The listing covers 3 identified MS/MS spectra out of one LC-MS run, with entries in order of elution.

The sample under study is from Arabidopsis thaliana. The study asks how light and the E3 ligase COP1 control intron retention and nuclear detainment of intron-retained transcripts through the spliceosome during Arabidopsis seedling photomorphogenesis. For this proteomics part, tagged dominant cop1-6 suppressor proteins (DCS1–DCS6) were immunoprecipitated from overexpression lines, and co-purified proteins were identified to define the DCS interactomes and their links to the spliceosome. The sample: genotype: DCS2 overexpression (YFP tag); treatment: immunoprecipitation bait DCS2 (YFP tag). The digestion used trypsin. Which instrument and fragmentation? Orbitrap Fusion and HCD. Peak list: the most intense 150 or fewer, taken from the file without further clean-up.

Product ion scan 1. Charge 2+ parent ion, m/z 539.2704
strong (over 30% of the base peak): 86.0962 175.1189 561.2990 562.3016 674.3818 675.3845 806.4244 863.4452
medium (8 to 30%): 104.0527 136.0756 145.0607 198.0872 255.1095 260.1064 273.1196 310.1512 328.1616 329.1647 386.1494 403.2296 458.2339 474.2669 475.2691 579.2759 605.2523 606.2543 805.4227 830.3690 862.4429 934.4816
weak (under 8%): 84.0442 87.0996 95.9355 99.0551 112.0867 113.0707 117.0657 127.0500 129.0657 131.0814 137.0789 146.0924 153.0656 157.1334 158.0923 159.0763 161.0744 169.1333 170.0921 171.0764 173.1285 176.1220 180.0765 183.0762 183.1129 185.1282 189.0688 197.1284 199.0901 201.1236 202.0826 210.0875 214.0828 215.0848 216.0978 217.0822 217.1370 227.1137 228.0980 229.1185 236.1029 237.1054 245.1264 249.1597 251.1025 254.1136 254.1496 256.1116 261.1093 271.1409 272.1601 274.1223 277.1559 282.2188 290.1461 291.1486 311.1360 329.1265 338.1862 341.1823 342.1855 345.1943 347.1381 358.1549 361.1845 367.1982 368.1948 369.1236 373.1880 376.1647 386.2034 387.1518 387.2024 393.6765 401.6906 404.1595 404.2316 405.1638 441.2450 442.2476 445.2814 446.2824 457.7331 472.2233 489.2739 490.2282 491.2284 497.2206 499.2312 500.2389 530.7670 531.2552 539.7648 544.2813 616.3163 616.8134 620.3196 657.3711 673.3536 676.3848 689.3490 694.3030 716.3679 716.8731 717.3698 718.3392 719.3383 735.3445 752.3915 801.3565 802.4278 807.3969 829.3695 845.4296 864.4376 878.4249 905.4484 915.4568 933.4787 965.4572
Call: GSAGMISAIDR
ID confidence: very high
Theoretical neutral mass: 1076.5284 Da
Error: -2.0 ppm
Protein: Protein CURVATURE THYLAKOID 1B, chloroplastic (CURT1B, Q8LCA1)
Taxon: Arabidopsis thaliana
Fragment annotation: 561.30 y_5+, 674.38 y_6+, 175.12 y_1+, 86.10 Imm-L/I, 198.09 b_3-H2O+, 273.12 b_4+, 104.05 Imm-M, 474.27 y_4+, 862.44 y_8+, 145.06 b_2+, 386.15 b_5-H2O+, 255.11 b_4-H2O+, 260.11 internal-AGM, 403.23 y_3+, 805.42 y_7+, 404.16 b_5+, 117.07 a_2+, 290.15 y_2+, 216.10 b_3+, 176.12 y_1+ M+1, 274.12 b_4+ M+1, 387.15 b_5-H2O+ M+1, 199.09 b_3-H2O+ M+1, 201.12 internal-IS, 173.13 internal-IS-CO, 157.13 internal-AI-CO, 159.08 internal-SA, 131.08 internal-SA-CO, 254.15 internal-ISA-H2O, 127.05 b_2-H2O+, 245.13 a_4+, 404.23 y_3+ M+1, 189.07 internal-GM, 161.07 internal-GM-CO, 183.11 internal-IS-H2O, 158.09 y_1-NH3+, 87.10 Imm-L/I M+1, 499.23 b_6-H2O+, 933.48 y_9+, 272.16 internal-ISA, 386.20 y_3-NH3+, 261.11 internal-AGM M+1, 376.16 a_5+, 129.07 internal-AG, 229.12 internal-ID, 347.14 internal-SAGM, 112.09 Imm-R-NH3, 291.15 y_2+ M+1, 256.11 b_4-H2O+ M+1, 185.13 internal-AI, 373.19 internal-AGMI

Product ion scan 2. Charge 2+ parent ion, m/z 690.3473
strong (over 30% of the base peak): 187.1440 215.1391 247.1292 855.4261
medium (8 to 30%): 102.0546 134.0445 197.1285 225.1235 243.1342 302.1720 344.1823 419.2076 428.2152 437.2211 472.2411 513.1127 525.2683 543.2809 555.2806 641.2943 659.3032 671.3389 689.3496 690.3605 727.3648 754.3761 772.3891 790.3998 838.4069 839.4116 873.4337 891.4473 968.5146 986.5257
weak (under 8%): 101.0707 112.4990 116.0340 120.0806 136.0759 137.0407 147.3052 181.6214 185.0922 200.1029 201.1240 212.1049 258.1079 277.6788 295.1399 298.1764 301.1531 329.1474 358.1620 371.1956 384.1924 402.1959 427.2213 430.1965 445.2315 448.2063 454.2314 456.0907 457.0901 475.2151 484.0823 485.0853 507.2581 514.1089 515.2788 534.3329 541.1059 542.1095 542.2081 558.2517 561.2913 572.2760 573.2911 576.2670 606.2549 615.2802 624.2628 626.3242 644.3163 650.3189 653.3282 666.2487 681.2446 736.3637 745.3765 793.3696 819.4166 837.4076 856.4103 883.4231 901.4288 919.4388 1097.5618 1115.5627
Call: TLSSTAQTTIEID
ID confidence: very high
Theoretical neutral mass: 1378.6828 Da
Error: -2.0 ppm
Fragment annotation: 187.14 a_2+, 215.14 b_2+, 247.13 y_2+, 873.43 b_9-H2O+, 134.04 y_1+, 243.13 internal-IE, 197.13 b_2-H2O+, 772.39 b_8-H2O+, 543.28 b_6-H2O+, 302.17 b_3+, 790.40 b_8+, 102.05 Imm-E, 344.18 internal-TIE, 225.12 internal-IE-H2O, 671.34 b_7-H2O+, 986.53 b_10-H2O+, 472.24 b_5-H2O+, 891.45 b_9+, 301.15 internal-TAQ, 1115.56 b_11-H2O+, 445.23 internal-TTIE, 371.20 b_4-H2O+, 358.16 y_3-H2O+, 561.29 b_6+, 101.07 Imm-Q, 819.42 y_7+, 200.10 internal-AQ, 201.12 internal-LS, 116.03 y_1-H2O+

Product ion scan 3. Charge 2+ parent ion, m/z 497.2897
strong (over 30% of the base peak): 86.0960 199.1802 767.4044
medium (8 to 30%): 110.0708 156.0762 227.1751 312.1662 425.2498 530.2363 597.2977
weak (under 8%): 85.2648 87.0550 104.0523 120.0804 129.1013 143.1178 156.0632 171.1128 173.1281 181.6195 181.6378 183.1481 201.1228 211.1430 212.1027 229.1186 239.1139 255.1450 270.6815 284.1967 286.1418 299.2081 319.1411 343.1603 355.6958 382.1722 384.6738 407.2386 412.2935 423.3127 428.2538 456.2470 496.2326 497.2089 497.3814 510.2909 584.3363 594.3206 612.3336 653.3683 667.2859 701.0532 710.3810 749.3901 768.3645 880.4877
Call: ILGLGDLGVH
ID confidence: very high
Theoretical neutral mass: 992.5655 Da
Error: -0.6 ppm
Protein: NAD-dependent malic enzyme 1, mitochondrial (NAD-ME1, Q9SIU0)
Taxon: Arabidopsis thaliana
Fragment annotation: 86.10 Imm-L/I, 199.18 a_2+, 767.40 y_8+, 156.08 y_1+, 227.18 b_2+, 597.30 y_6+, 110.07 Imm-H, 425.25 y_4+, 312.17 y_3+, 284.20 b_3+, 880.49 y_9+, 255.15 y_2+, 343.16 internal-GLGD, 171.11 internal-LG, 710.38 y_7+, 749.39 y_8-H2O+, 229.12 internal-DL, 143.12 internal-LG-CO, 201.12 internal-DL-CO, 286.14 internal-LGD, 355.70 y_7++, 407.24 y_4-H2O+